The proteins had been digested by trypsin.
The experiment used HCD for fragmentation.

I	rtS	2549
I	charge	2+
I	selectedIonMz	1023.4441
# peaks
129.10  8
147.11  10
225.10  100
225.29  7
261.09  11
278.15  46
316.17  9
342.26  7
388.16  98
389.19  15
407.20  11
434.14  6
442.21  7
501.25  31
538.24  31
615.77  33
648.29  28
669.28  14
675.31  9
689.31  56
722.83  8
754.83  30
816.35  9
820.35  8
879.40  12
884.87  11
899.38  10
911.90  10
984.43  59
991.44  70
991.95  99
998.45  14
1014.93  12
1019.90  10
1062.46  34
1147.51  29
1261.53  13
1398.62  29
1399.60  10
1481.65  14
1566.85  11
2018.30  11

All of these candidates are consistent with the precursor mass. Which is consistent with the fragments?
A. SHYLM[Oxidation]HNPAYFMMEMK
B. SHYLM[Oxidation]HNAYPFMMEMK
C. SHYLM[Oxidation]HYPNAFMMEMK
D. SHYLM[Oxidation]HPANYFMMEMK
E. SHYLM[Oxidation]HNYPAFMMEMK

E; SHYLM[Oxidation]HNYPAFMMEMK. For the b and y ions, the match counts are 19 for A, 19 for B, 17 for C, 17 for D and 21 for E.

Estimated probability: 99%
Interpreted peaks: 129.10 [y1-H2O] | 147.11 [y1] | 225.10 [b2] | 261.09 [internal-ME] | 278.15 [y2] | 316.17 [internal-PAF] | 388.16 [b3] | 389.19 [y3-H2O] | 407.20 [y3] | 501.25 [b4] | 538.24 [y4] | 615.77 [b10²⁺] | 648.29 [b5] | 669.28 [y5] | 689.31 [b11²⁺] | 754.83 [b12²⁺] | 816.35 [y6] | 820.35 [b13²⁺] | 884.87 [b14²⁺] | 899.38 [b7] | 984.43 [y8] | 998.45 [b8-CH4SO] | 1014.93 [prec-NH3²⁺] | 1062.46 [b8] | 1147.51 [y9] | 1261.53 [y10] | 1398.62 [y11] | 1481.65 [y12-CH4SO]